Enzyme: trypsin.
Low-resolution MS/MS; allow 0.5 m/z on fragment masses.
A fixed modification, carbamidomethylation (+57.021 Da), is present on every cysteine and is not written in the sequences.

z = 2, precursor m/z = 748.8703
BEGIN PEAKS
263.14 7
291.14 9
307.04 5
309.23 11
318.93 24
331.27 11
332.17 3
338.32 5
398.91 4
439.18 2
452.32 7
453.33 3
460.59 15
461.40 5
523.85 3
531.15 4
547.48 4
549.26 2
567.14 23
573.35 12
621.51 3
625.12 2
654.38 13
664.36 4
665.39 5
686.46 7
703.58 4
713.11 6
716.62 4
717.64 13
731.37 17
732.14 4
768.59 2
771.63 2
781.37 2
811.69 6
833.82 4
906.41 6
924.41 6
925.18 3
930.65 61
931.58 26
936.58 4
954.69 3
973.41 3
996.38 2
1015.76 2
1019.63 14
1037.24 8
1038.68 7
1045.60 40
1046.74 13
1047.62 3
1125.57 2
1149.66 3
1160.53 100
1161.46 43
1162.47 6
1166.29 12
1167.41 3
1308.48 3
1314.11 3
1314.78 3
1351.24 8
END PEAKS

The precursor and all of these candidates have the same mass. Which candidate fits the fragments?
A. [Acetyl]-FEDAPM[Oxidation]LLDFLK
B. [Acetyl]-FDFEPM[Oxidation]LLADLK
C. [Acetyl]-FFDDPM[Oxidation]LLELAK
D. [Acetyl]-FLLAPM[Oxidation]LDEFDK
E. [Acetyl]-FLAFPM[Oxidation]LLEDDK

Candidate C. For the b and y ions, the match counts are 2 for A, 3 for B, 16 for C, 2 for D and 2 for E.

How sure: 0.85
Annotation: a2 at 309.23, b2-H2O at 318.93, y3 at 331.27, b3 at 452.32, y4 at 460.59, y4 isotope at 461.40, b4-H2O at 549.26, b4 at 567.14, y5 at 573.35, y11++ at 654.38, b5 at 664.36, y6 at 686.46, b7-H2O at 906.41, b7 at 924.41, y8 at 930.65, y8 isotope at 931.58, b8-H2O at 1019.63, b8 at 1037.24, y9 at 1045.60, y9 isotope at 1046.74, y10 at 1160.53, y10 isotope at 1161.46, b9 at 1166.29, b9 isotope at 1167.41